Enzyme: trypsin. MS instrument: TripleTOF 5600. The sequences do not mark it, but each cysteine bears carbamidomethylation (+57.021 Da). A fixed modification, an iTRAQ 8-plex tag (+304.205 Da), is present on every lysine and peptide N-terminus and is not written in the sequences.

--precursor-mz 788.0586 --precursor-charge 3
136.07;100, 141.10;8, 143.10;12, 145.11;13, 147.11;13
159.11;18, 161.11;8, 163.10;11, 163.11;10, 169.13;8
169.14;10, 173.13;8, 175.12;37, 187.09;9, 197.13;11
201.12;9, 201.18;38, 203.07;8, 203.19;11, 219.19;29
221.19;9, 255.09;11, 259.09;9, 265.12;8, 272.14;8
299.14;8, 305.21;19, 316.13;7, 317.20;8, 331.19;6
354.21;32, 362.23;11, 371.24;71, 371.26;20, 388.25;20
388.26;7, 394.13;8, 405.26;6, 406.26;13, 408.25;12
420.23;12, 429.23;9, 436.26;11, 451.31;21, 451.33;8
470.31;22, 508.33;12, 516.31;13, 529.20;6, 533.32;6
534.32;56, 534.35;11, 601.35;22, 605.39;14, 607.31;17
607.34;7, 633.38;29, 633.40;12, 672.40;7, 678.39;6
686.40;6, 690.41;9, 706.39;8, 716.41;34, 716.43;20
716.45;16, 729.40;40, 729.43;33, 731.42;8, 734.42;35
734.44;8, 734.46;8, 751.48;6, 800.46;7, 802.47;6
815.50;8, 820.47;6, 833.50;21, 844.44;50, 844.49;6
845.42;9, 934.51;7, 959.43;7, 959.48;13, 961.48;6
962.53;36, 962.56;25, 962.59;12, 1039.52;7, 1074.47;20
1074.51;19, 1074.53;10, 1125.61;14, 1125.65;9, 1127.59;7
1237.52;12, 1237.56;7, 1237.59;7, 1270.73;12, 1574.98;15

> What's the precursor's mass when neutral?
In daltons, 2361.154, from (m/z − 1.00728) × 3.

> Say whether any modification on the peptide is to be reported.
Yes, this peptide has deamidation on N9 and deamidation on N11.

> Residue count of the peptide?
18 residues long.

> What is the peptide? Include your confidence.
- TQVTVEYYN(+0.98)DN(+0.98)GAMVPVR [secure, 98%]

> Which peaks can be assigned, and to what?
{"imm. Y": 136.07, "internal VT-28": 173.13, "y1": 175.12, "internal VP": 197.13, "internal VT": 201.12, "y3-17": 354.21, "y3": 371.24, "b1": 406.26, "internal VTVE": 429.23, "y4": 470.31, "b2-18": 516.31, "b2": 534.32, "y5": 601.35, "a3": 605.39, "b3": 633.38, "b4-18": 716.43, "y7": 729.40, "b4": 734.44, "b5-18": 815.50, "b5": 833.50, "y8": 844.44, "y9": 959.48, "b6": 962.56, "y10": 1074.47, "b7": 1125.61, "y11": 1237.56}

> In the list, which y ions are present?
y1, y3, y4, y5, y7, y8, y9, y10 and y11.

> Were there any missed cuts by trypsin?
No.